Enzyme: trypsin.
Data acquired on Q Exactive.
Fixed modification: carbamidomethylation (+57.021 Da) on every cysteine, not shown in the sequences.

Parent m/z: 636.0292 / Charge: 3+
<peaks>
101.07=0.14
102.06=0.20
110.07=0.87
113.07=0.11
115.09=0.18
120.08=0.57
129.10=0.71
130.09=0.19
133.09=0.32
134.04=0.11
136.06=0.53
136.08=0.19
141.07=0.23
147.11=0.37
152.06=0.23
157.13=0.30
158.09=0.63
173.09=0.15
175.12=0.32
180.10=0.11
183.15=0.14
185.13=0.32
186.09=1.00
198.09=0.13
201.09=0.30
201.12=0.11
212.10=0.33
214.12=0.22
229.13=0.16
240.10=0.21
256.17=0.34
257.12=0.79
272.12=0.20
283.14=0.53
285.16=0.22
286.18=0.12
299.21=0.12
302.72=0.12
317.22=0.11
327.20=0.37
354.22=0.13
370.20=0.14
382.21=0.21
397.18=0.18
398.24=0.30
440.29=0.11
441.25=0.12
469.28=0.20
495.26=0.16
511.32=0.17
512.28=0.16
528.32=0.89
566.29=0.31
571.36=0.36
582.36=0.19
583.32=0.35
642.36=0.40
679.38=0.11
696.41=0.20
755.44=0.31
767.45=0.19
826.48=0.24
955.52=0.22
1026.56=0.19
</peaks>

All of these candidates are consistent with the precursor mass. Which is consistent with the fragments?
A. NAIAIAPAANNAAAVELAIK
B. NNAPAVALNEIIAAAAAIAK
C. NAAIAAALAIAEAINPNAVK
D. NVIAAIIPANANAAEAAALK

C, i.e. NAAIAAALAIAEAINPNAVK. In terms of matched b and y ions, the counts are 3 for A, 3 for B, 15 for C and 6 for D.

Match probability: 0.99
Peak annotations:
147.11,y1
317.22,y3
528.32,y5
642.36,y6
755.44,y7
826.48,y8
955.52,y9
1026.56,y10
186.09,b2
257.12,b3
441.25,b5
512.28,b6
583.32,b7
696.41,b8
767.45,b9
129.10,y1-H2O
130.09,y1-NH3
299.21,y3-H2O
240.10,b3-NH3
495.26,b6-NH3
566.29,b7-NH3
679.38,b8-NH3
158.09,a2
229.13,a3
157.13,internal AI-CO
173.09,internal AE-CO
185.13,internal AI
201.09,internal AE
212.10,internal NP
214.12,internal AAA
256.17,internal AAI
272.12,internal AEA
283.14,internal PNA
285.16,internal NAV
327.20,internal AAIA
397.18,internal NPNA
102.06,immonium E